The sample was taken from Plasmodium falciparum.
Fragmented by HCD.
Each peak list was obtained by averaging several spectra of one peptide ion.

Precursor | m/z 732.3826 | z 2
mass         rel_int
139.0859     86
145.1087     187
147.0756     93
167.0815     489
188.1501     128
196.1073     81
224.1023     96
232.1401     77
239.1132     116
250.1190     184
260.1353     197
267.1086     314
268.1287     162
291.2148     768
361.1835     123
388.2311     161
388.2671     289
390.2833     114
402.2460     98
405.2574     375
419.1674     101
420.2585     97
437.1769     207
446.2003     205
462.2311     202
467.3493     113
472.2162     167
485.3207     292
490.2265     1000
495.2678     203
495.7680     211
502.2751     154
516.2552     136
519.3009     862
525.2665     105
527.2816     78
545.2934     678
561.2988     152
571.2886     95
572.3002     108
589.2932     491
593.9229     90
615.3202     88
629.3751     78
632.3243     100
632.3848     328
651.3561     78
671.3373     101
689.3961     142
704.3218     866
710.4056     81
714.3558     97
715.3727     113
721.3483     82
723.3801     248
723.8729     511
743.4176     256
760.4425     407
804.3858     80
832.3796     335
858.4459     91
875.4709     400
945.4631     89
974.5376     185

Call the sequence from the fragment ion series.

Neutral mass 1462.751 Da (precursor m/z 732.3826, 2+).

With water plus a proton (19.018) as the starting point, the y ladder from the C-terminus reads:
y1 291.2148: +272.1970 = K(+144.10)
y2 405.2574: +114.0426 = N
y3 519.3009: +114.0435 = N
y4 632.3848: +113.0839 = L/I
y5 760.4425: +128.0577 = Q
y6 875.4709: +115.0284 = D
y7 974.5376: +99.0667 = V
Delta mass, final y ion to intact peptide (MH+): 489.22 = a stretch of undetermined residues

b ladder from the N-terminus, baseline proton = 1.007:
b1 260.1353: +259.1280 = D with the terminal +144.10
b2 361.1835: +101.0482 = T
b3 490.2265: +129.0430 = E
b4 589.2932: +99.0667 = V
b5 704.3218: +115.0286 = D
b6 832.3796: +128.0578 = Q
b7 945.4631: +113.0835 = L/I
Last b ion to MH+ minus water: 500.28 = a stretch of undetermined residues

Result: (itraq4)-DTEVDQINNK(itraq4), 1462.751 Da (calculated). These steps cannot tell L from I.

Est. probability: 0.99
Matched peaks: 145.1087: intact tag, 232.1401: a1, 260.1353: b1, 291.2148: y1, 361.1835: b2, 388.2311: y2-NH3, 405.2574: y2, 462.2311: a3, 472.2162: b3-H2O, 490.2265: b3, 502.2751: y3-NH3, 519.3009: y3, 561.2988: a4, 571.2886: b4-H2O, 589.2932: b4, 632.3848: y4, 704.3218: b5, 723.3801: prec-H2O^2, 723.8729: prec-NH3^2, 743.4176: y5-NH3, 760.4425: y5, 804.3858: a6, 832.3796: b6, 858.4459: y6-NH3, 875.4709: y6, 945.4631: b7, 974.5376: y7